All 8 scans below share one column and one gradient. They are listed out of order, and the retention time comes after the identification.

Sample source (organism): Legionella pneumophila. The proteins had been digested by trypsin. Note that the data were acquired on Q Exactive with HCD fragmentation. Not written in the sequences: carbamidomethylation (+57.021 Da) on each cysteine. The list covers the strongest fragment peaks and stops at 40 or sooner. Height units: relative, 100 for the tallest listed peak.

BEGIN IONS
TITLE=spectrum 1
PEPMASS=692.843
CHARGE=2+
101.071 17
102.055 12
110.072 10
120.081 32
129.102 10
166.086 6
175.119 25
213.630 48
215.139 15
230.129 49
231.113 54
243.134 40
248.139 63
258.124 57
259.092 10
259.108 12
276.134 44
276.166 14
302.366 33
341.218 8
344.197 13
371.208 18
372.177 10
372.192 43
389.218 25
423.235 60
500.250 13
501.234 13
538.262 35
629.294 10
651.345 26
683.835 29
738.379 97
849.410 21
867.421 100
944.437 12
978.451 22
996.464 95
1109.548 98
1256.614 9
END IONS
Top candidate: QFLEESIDFTR
Est. probability: 0.99
Assigned peaks: 101.07 is a1; 102.06 is immonium E; 120.08 is immonium F; 175.12 is y1; 215.14 is internal LE-CO; 243.13 is internal LE; 248.14 is a2; 258.12 is b2-H2O; 259.09 is internal EE; 259.11 is b2-NH3; 276.13 is b2; 276.17 is y2; 371.21 is b3-H2O; 372.18 is internal LEE; 372.19 is b3-NH3; 389.22 is b3; 423.24 is y3; 500.25 is b4-H2O; 501.23 is b4-NH3; 538.26 is y4; 629.29 is b5-H2O; 651.35 is y5; 683.84 is p-H2O++; 738.38 is y6; 849.41 is y7-H2O; 867.42 is y7; 944.44 is b8-H2O; 978.45 is y8-H2O; 996.46 is y8; 1109.55 is y9; 1256.61 is y10
RT: 37.2 min

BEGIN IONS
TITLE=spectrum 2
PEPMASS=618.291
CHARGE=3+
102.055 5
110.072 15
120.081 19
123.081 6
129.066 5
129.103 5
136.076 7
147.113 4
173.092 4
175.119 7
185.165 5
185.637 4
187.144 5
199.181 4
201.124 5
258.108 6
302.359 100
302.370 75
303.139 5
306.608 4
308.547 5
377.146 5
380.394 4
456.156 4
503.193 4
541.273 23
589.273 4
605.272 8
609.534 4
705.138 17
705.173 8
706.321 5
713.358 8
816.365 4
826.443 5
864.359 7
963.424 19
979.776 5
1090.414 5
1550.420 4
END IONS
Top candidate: AGEMNFDVVIATPDAM[Oxidation]R
Est. probability: 0.99
Assigned peaks: 102.06 is immonium E; 120.08 is immonium F; 129.07 is b2; 175.12 is y1; 258.11 is b3; 303.14 is y5++; 503.19 is b5; 541.27 is y5-CH4SO; 605.27 is y5; 706.32 is y6; 713.36 is y7-CH4SO; 826.44 is y8-CH4SO; 864.36 is b8; 963.42 is b9
RT: 38.9 min

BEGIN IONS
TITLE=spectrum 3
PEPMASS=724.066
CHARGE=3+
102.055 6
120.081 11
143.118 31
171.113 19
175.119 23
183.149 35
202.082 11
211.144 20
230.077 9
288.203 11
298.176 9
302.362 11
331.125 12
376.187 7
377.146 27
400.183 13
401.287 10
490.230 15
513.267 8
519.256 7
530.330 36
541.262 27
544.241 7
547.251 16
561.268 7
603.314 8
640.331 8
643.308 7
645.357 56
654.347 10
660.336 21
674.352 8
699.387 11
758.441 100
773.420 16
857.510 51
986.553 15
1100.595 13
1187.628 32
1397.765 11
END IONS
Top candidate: AVNDFILPISNEVIDELIR
Est. probability: 0.99
Assigned peaks: 102.06 is immonium E; 120.08 is immonium F; 143.12 is a2; 171.11 is b2; 175.12 is y1; 183.15 is internal LP-CO; 202.08 is internal SN; 211.14 is internal LP; 230.08 is internal ND; 288.20 is y2; 298.18 is internal PIS; 331.13 is internal SNE; 376.19 is internal DFI; 377.15 is internal NDF; 400.18 is b4; 401.29 is y3; 490.23 is internal NDFI; 519.26 is a5; 530.33 is y4; 541.26 is internal PISNE; 547.25 is b5; 640.33 is internal PISNEV; 643.31 is b6-NH3; 645.36 is y5; 660.34 is b6; 699.39 is y12++; 758.44 is y6; 773.42 is b7; 857.51 is y7; 986.55 is y8; 1100.60 is y9; 1187.63 is y10; 1397.77 is y12
RT: 50.6 min

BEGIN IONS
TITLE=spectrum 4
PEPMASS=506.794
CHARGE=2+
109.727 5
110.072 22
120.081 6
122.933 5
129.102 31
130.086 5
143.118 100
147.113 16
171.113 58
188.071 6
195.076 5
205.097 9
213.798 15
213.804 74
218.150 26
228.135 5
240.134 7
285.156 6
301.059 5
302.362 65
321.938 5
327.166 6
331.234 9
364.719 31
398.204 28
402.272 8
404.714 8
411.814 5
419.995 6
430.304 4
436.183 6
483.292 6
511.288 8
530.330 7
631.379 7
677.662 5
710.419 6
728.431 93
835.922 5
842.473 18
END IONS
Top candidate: GLNPTQAIAK
Est. probability: 0.99
Assigned peaks: 129.10 is y1-H2O; 130.09 is y1-NH3; 143.12 is a2; 147.11 is y1; 171.11 is b2; 218.15 is y2; 228.14 is internal LN; 285.16 is b3; 327.17 is internal PTQ; 331.23 is y3; 364.72 is y7++; 398.20 is internal PTQA; 402.27 is y4; 511.29 is internal PTQAI; 530.33 is y5; 631.38 is y6; 710.42 is y7-H2O; 728.43 is y7; 842.47 is y8
RT: 19.8 min

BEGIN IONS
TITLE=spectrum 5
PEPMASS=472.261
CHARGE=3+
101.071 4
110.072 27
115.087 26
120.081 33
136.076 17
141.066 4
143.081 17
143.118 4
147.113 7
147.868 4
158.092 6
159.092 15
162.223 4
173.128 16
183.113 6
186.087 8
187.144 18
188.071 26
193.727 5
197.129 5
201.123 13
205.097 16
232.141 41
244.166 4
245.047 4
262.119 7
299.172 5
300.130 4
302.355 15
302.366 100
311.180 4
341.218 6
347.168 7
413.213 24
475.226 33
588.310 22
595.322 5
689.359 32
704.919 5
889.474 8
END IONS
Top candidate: NANLITVTLQDGR
Est. probability: 0.99
Assigned peaks: 101.07 is immonium Q; 158.09 is a2; 186.09 is b2; 232.14 is y2; 299.17 is internal ANL; 300.13 is b3; 341.22 is internal NLI; 347.17 is y3; 413.21 is b4; 475.23 is y4; 588.31 is y5; 689.36 is y6; 889.47 is y8
RT: 34.8 min

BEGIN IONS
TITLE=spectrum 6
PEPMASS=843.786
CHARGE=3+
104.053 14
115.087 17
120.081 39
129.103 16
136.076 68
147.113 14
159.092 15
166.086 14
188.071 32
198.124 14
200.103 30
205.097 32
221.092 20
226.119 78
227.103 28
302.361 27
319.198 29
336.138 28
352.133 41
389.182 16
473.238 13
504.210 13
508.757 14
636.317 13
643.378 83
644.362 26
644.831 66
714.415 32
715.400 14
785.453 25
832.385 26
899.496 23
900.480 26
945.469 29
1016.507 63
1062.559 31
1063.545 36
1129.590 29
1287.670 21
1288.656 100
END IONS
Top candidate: AQGEVAEFLALLPQYNAAPQVTAK
Est. probability: 0.99
Assigned peaks: 120.08 is immonium F; 129.10 is y1-H2O; 136.08 is immonium Y; 147.11 is y1; 198.12 is internal PQ-CO; 200.10 is b2; 226.12 is internal PQ; 319.20 is y3; 389.18 is internal PQY; 643.38 is y6; 714.42 is y7; 785.45 is y8; 832.39 is b8; 899.50 is y9; 945.47 is b9; 1016.51 is b10; 1062.56 is y10; 1129.59 is b11; 1287.67 is y12
RT: 50.2 min

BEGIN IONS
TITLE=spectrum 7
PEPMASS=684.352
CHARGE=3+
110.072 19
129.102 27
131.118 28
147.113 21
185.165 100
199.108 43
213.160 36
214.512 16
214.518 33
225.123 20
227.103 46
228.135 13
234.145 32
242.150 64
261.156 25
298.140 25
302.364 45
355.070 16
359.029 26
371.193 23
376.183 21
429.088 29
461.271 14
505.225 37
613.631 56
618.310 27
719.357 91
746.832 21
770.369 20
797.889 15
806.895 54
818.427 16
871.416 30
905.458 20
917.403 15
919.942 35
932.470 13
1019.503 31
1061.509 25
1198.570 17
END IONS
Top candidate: LVPEATELHEQDEVNLSK
Est. probability: 0.99
Assigned peaks: 110.07 is immonium H; 129.10 is y1-H2O; 147.11 is y1; 185.17 is a2; 213.16 is b2; 234.15 is y2; 298.14 is internal PEA; 461.27 is y4; 613.63 is y16+++; 797.89 is y14-H2O++; 806.90 is y14++; 871.42 is y15++; 919.94 is y16++; 932.47 is y8; 1061.51 is y9; 1198.57 is y10
RT: 25.9 min

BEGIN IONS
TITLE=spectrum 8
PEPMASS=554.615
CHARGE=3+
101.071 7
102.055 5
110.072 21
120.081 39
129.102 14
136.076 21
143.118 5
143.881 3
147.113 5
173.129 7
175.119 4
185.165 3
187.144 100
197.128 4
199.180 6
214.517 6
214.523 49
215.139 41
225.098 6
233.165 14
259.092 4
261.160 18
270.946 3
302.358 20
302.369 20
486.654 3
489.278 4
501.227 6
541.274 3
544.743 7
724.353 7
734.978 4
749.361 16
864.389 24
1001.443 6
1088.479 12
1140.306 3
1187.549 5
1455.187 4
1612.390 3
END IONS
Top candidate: TLLFVSHDMETVNR
Est. probability: 0.99
Assigned peaks: 102.06 is immonium E; 110.07 is immonium H; 120.08 is immonium F; 175.12 is y1; 187.14 is a2; 197.13 is b2-H2O; 215.14 is b2; 225.10 is internal SH; 233.17 is internal LF-CO; 261.16 is internal LF; 489.28 is y4; 501.23 is y8++; 544.74 is y9++; 724.35 is y12++; 749.36 is y6; 864.39 is y7; 1001.44 is y8; 1088.48 is y9; 1187.55 is y10
RT: 32.1 min